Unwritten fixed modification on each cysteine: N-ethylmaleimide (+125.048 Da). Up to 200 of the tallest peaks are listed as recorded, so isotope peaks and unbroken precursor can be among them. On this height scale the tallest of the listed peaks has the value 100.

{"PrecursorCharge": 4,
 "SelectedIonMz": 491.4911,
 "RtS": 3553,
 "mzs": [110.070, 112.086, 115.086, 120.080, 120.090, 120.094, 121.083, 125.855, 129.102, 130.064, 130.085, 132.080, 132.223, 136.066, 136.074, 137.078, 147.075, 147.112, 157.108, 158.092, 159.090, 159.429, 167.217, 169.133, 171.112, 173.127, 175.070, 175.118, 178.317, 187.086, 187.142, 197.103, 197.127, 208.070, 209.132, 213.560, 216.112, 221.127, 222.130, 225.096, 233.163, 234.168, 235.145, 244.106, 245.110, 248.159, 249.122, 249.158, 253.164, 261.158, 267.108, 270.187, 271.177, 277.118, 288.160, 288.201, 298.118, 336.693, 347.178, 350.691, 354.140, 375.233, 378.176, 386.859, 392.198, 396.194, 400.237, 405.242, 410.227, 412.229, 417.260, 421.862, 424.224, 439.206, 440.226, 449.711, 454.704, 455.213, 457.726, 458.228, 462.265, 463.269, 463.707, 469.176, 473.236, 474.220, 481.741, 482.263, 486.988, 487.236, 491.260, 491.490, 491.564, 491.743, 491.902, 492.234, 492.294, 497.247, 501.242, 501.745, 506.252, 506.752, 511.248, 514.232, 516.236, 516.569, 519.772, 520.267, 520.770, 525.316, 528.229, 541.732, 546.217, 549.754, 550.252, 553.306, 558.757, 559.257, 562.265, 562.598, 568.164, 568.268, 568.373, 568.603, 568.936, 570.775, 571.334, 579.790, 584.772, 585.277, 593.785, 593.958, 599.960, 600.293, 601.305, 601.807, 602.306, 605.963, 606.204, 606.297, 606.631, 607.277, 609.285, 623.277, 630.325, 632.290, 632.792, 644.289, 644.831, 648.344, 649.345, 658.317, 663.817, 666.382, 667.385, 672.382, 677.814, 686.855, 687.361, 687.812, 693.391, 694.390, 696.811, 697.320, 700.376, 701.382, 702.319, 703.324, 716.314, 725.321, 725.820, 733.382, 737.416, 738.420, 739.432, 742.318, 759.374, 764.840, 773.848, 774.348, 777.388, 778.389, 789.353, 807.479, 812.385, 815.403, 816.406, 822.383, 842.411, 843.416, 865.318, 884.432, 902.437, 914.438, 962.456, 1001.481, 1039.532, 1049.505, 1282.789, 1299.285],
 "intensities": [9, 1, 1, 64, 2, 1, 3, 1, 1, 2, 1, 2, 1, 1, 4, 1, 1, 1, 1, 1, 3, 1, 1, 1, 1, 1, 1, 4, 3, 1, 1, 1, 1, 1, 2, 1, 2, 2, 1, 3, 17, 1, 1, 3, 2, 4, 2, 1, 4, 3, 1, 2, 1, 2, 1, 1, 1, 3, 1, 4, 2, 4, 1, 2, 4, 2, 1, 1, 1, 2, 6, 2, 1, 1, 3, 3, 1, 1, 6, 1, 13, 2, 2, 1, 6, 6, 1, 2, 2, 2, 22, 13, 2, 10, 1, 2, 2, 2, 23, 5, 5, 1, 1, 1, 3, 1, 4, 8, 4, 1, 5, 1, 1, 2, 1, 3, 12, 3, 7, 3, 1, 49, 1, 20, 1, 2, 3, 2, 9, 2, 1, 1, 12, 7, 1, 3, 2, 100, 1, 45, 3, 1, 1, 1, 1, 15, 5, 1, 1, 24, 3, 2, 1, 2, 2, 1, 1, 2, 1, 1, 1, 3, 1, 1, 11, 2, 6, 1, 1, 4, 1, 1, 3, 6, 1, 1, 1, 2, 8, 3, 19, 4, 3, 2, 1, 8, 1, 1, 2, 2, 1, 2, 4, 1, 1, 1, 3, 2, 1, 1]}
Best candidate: FLRPGEFDSHEWSSLR
Probability correct: 99%
Formula: C89H127N25O26
Precursor mass error: -1.6 ppm
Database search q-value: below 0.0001
Peptide ends: one end was not made by the enzyme
Interpreted peaks: 175.118: y1+, 288.201: y2+, 375.233: y3+, 462.265: y4+, 648.344: y5+, 777.388: y6+, 914.438: y7+, 457.726: y7++, 1001.481: y8+, 501.242: y8++, 558.757: y9++, 632.290: y10++, 421.862: y10+++, 696.811: y11++, 725.321: y12++, 773.848: y13++, 516.236: y13+++, 568.268: y14+++, 605.963: y15+++, 261.158: b2+, 417.260: b3+, 209.132: b3++, 571.334: b5+, 700.376: b6+, 350.691: b6++, 424.224: b7++, 481.741: b8++, 1049.505: b9+, 593.785: b10++, 396.194: b10+++, 439.206: b11+++, 157.108: y1-H2O+, 158.092: y1-NH3+, 271.177: y2-NH3+, 759.374: y6-H2O+, 549.754: y9-H2O++, 687.812: y11-H2O++, 716.314: y12-H2O++, 764.840: y13-H2O++, 400.237: b3-NH3+, 233.163: a2+, 672.382: a6+, 486.988: precursor-H2O++++, 487.236: precursor-NH3++++, 491.490: precursor++++, 147.075: internal SS-CO, 175.070: internal SS, 197.103: internal SH-CO, 225.096: internal SH, 249.122: internal EF-CO, 267.108: internal HE, 277.118: internal EF, 354.140: internal SHE, 440.226: internal RPGE, 546.217: internal PGEFD, 110.070: immonium H, 112.086: immonium R-NH3, 120.080: immonium F, 159.090: immonium W, 121.083: immonium F isotope, 234.168: a2+ isotope, 458.228: y7++ isotope, 463.269: y4+ isotope, 491.743: precursor++++ isotope, 501.745: y8++ isotope, 516.569: y13+++ isotope, 550.252: y9-H2O++ isotope, 559.257: y9++ isotope, 568.603: y14+++ isotope, 568.936: y14+++ 2nd isotope, 606.297: y15+++ isotope, 606.631: y15+++ 2nd isotope, 632.792: y10++ isotope, 649.345: y5+ isotope, 701.382: b6+ isotope, 725.820: y12++ isotope, 774.348: y13++ isotope, 778.389: y6+ isotope

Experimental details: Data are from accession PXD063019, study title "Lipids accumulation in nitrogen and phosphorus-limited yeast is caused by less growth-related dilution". Species listed for the study: Yarrowia lipolytica and Rhodotorula toruloides. For digestion, trypsin was used. Fragmentation method: HCD.